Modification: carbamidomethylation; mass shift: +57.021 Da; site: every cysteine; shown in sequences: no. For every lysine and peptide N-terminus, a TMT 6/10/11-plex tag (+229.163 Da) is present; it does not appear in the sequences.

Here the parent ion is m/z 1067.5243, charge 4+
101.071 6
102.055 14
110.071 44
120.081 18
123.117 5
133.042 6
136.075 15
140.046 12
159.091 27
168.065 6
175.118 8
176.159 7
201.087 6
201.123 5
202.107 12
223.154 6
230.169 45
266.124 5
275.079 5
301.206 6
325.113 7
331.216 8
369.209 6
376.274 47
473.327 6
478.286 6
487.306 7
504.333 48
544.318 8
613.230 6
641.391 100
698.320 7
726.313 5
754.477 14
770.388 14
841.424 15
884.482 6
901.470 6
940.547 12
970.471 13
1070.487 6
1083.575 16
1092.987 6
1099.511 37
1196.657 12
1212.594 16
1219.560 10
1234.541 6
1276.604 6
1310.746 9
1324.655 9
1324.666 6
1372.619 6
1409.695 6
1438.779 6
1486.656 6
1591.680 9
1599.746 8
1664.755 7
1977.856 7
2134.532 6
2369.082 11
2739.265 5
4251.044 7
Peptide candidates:
1. TFYEAEEICNLFENGHLASITSQAENEWIHQK	high
Monoisotopic mass: 4266.0734 Da; Error: -1.2 ppm; Explained intensity: 69%; Backbone bonds with an ion: 15 of 31; From protein: Uncharacterized protein (NEMVEDRAFT_v1g212709, A7SIA9); Precursor neutral mass: 4266.068 Da; Order not shown by the fragments: Y3-E4, F12-E27
Fragment ions: 641.39 (y3) | 504.33 (y2) | 376.27 (y1) | 230.17 (tag ion) | 110.07 (Imm-H) | 1099.51 (b7) | 159.09 (Imm-W) | 120.08 (Imm-F) | 1212.59 (b8) | 136.08 (Imm-Y) | 841.42 (b5) | 770.39 (b4) | 754.48 (y4) | 102.06 (Imm-E) | 970.47 (b6) | 940.55 (y5) | 1219.56 (b19-NH3^2) | 1599.75 (b11) | 331.22 (b1) | 487.31 (y2-NH3) | 478.29 (b2) | 101.07 (Imm-Q) | 1486.66 (b10) | 133.04 (Imm-C(cam)) | 201.09 (internal EA) | 1372.62 (b9) | 2739.27 (b22-NH3) | 275.08 (internal CN) | 266.12 (internal HQ) | 201.12 (internal SI)

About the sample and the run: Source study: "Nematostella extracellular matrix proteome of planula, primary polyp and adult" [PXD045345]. Taxonomy: Nematostella vectensis. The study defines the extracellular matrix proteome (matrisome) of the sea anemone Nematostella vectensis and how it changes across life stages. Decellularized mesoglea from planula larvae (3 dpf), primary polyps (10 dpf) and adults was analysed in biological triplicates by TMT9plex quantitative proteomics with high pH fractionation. Experimental condition: material: decellularized mesoglea (extracellular matrix). enzyme=trypsin. Tandem mass spectra were obtained on Q Exactive.